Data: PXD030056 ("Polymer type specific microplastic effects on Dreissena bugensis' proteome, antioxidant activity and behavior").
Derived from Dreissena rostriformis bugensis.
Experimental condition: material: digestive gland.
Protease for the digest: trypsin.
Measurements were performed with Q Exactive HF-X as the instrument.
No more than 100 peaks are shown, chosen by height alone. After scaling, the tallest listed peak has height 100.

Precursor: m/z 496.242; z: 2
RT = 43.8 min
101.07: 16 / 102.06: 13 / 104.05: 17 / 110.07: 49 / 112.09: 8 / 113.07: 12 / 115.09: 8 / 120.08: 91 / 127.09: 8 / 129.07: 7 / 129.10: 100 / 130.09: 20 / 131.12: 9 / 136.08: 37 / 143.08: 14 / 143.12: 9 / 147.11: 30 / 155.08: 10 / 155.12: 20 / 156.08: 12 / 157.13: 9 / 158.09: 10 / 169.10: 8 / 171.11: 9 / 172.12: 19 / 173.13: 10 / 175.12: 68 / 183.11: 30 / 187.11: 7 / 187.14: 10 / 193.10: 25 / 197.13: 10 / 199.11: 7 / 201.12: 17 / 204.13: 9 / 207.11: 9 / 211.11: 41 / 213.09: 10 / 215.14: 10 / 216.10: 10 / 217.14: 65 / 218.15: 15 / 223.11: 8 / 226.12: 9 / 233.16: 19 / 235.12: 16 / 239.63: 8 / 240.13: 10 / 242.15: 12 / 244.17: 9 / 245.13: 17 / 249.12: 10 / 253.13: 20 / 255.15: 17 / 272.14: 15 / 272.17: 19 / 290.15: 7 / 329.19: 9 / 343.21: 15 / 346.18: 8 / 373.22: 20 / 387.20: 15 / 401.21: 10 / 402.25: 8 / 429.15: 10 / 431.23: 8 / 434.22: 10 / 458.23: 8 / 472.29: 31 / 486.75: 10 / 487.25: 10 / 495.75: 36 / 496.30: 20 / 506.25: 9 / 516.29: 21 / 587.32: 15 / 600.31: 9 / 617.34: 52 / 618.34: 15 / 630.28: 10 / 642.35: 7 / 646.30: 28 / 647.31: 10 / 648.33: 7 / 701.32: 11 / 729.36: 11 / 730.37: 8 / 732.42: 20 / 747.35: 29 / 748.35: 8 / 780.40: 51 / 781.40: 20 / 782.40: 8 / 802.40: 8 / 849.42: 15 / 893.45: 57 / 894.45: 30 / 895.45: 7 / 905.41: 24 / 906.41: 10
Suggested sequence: MITPDTDAK (possible)
Peak annotations: [(104.05, "immonium M"), (129.10, "y1-H2O"), (130.09, "y1-NH3"), (147.11, "y1"), (201.12, "y2-NH3"), (217.14, "a2"), (218.15, "y2"), (245.13, "b2"), (346.18, "b3"), (434.22, "y4"), (646.30, "y6"), (747.35, "y7"), (748.35, "y7 M+1")]